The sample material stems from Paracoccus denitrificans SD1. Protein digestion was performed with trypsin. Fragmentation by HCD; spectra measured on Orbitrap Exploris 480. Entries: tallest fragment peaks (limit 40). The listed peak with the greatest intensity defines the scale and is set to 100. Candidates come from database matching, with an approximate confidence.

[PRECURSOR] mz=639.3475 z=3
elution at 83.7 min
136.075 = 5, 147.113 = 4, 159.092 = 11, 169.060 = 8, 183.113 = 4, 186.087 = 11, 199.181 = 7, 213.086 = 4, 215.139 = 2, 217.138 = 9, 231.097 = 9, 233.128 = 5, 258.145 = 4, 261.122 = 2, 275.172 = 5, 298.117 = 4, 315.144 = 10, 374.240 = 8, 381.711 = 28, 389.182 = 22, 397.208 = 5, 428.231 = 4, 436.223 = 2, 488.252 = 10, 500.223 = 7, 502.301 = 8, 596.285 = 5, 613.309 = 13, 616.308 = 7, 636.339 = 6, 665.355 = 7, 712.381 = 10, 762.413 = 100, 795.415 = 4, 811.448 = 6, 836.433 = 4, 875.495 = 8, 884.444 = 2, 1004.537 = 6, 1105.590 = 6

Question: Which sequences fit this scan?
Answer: GQWQIVVTEIPYQVQK (prob. 0.99)

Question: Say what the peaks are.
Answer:
147.11 → y1+
275.17 → y2+
374.24 → y3+
502.30 → y4+
665.36 → y5+
762.41 → y6+
381.71 → y6++
875.50 → y7+
1004.54 → y8+
1105.59 → y9+
186.09 → b2+
500.22 → b4+
613.31 → b5+
712.38 → b6+
811.45 → b7+
258.15 → y2-NH3+
169.06 → b2-NH3+
596.29 → b5-NH3+
213.09 → internal TE-H2O
231.10 → internal TE
233.13 → internal PY-CO
261.12 → internal PY
315.14 → internal QW
389.18 → internal PYQ
428.23 → internal WQI
488.25 → internal PYQV
616.31 → internal PYQVQ
136.08 → immonium Y
159.09 → immonium W